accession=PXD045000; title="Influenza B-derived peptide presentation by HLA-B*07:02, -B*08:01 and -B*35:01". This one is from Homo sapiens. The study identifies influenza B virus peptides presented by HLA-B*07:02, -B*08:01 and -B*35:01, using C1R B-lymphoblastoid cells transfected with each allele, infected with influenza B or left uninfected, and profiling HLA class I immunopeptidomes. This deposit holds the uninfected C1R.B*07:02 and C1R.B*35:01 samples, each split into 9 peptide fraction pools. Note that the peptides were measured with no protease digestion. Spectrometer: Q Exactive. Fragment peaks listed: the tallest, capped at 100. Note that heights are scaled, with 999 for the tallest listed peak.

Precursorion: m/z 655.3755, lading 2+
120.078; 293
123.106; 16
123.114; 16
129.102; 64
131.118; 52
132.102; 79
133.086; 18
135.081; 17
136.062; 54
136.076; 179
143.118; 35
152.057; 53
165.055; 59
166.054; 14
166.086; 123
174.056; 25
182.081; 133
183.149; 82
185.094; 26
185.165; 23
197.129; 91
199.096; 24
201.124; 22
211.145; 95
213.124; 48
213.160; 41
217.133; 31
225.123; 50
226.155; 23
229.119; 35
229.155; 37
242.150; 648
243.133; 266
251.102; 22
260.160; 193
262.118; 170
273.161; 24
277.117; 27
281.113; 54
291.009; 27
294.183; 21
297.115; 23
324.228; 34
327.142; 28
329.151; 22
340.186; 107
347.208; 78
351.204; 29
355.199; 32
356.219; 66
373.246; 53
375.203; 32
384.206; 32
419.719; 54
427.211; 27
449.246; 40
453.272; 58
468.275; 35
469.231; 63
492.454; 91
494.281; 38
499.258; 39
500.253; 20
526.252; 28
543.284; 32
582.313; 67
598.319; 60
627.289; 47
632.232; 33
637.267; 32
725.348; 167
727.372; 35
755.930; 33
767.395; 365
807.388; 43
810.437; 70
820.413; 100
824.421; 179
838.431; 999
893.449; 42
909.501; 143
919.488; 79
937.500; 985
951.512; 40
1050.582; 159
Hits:
- LPLEEGQAVLQL: 0.99
Modifications: none
Calculated mass: 1308.7289 Da
Protein match: Protein-tyrosine kinase 2-beta (PTK2B, Q14289)
Location: 311-322
Species: Homo sapiens
Observed mass: 1308.736 Da
Order taken from the database: L1-P2, G6-Q7
Labelled peaks:
y(1) 132.102
a(2) 183.149
int. VL-28 185.165
b(2) 211.145
int. VL 213.160
y(2)-18 242.150
y(2)-17 243.133
y(2) 260.160
b(3) 324.228
int. PLE 340.186
y(3)-17 356.219
y(3) 373.246
b(4) 453.272
int. PLEE 469.231
int. PLEEG 526.252
b(5) 582.313
b(7) 767.395
a(8) 810.437
b(8)-18 820.413
b(8) 838.431
a(9) 909.501
b(9)-18 919.488
b(9) 937.500
b(10) 1050.582